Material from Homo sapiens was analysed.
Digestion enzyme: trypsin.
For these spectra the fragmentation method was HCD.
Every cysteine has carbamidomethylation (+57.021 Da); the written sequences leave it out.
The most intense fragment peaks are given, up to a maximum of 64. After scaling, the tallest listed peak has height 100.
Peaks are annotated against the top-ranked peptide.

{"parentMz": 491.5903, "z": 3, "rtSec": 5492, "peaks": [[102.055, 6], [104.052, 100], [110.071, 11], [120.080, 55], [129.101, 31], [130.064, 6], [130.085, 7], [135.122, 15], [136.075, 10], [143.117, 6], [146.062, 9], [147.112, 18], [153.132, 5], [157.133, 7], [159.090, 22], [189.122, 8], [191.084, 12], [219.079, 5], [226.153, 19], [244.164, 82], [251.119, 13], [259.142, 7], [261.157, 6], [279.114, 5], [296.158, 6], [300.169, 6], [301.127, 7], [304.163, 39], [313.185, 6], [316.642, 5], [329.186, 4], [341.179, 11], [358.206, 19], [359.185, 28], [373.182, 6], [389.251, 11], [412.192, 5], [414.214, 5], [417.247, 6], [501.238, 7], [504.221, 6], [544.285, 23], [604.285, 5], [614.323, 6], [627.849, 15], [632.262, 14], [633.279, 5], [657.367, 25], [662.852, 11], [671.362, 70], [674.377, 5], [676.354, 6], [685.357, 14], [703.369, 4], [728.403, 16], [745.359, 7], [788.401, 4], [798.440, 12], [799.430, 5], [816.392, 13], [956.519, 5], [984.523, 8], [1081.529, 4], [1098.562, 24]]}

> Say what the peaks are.
y1 +K (147.11), y2 +P (244.16), y3 +N (358.21), y4 +W (544.29), y5 +L (657.37), y5(2+) (329.19), y6 +A (728.40), y10(2+) (627.85), y11(2+) +S (671.36), b2 +MS (219.08), b4 +ER (504.22), b5(2+) +Q (316.64), b6 +L (745.36), b6(2+) (373.18), b7 +A (816.39), y1-18 (129.10), y1-17 (130.09), y2-18 (226.15), y3-17 (341.18), y11-17(2+) (662.85), a2 (191.08), a7 (788.40), int LW (300.17), int WN (301.13), int QLA (313.19), int SERQ (501.24), imm E (102.06), imm M (104.05), imm W (159.09)

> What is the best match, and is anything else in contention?
MSERQLALWNPK (prob. 99%)

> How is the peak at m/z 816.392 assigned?
The peak at m/z 816.392 is assigned to b7, which represents the first 7 residues (MSERQLA), charge 1+.